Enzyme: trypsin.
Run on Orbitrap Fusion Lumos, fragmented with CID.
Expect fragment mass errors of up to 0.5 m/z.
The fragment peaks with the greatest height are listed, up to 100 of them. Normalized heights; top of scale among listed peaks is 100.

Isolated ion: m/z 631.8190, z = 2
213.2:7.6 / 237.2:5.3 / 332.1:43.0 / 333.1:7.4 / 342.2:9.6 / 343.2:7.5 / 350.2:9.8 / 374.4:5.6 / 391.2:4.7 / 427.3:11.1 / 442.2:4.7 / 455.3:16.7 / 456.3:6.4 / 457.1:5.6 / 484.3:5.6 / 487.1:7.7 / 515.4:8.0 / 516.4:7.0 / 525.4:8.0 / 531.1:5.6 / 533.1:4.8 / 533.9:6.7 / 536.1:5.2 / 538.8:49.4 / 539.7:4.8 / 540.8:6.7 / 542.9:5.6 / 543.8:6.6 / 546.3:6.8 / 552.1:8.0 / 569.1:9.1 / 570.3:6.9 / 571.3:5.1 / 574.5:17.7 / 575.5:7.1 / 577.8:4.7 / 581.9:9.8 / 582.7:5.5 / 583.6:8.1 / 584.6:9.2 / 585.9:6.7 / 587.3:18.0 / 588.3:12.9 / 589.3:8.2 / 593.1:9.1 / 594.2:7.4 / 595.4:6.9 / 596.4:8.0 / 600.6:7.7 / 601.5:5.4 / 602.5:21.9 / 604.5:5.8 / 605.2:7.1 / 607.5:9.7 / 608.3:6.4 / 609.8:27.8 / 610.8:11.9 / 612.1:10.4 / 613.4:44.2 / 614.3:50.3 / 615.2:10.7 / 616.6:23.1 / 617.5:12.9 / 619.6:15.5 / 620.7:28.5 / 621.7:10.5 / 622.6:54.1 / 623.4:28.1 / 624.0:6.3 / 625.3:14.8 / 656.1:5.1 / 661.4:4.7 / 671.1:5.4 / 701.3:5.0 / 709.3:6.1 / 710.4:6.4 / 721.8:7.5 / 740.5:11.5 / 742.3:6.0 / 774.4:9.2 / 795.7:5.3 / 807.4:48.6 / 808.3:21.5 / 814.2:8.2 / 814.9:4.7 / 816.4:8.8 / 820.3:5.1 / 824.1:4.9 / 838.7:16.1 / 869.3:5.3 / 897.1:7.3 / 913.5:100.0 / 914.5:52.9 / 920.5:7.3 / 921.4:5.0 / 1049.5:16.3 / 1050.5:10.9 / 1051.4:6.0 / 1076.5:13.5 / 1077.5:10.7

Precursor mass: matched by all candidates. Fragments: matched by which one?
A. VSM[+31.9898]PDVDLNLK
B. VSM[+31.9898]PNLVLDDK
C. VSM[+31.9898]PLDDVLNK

A, which is VSM[+31.9898]PDVDLNLK.

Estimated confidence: good
Annotation: 332.1: b3-18, 350.2: b3, 374.4: y3, 538.8: y9(2+), 602.5: y5, 622.6: p-18(2+), 661.4: b6, 816.4: y7, 913.5: y8, 914.5: y8 isotope, 1076.5: y9, 1077.5: y9 isotope